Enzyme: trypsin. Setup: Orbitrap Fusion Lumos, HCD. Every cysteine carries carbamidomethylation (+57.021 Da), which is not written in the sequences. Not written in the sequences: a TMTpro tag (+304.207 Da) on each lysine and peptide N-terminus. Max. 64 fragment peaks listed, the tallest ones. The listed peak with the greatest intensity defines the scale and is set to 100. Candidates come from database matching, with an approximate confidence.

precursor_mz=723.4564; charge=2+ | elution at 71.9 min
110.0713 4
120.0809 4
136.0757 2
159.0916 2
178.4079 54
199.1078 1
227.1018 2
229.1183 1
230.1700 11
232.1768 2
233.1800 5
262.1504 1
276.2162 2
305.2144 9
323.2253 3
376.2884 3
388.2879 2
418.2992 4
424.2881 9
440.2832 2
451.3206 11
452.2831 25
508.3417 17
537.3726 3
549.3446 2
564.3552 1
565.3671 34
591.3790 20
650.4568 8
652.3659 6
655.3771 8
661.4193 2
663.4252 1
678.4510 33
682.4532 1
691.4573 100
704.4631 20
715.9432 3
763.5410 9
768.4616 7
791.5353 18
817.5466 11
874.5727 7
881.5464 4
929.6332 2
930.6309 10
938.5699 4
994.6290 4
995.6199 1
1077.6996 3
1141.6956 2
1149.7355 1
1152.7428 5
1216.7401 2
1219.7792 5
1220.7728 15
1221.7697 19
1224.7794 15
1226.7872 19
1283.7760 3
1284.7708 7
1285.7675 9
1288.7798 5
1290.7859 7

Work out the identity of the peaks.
{"451.32": "y1", "508.34": "y2", "655.38": "y3", "768.46": "y4", "881.55": "y5", "994.63": "y6", "452.28": "b1", "565.37": "b2", "678.45": "b3", "791.54": "b4", "938.57": "b5", "591.38": "y3-CH4SO", "704.46": "y4-CH4SO", "817.55": "y5-CH4SO", "930.63": "y6-CH4SO", "874.57": "b5-CH4SO", "424.29": "a1", "537.37": "a2", "650.46": "a3", "763.54": "a4", "691.46": "precursor-CH4SO²⁺", "120.08": "Imm-F", "305.21": "intact tag"}

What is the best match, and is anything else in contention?
FLIIM[+15.9949]GK, 99%

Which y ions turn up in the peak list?
y1, y2, y3, y4, y5 and y6.

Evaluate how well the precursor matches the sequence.
Calculated m/z: 723.4559; error: +0.7 ppm.

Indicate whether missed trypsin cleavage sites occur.
None.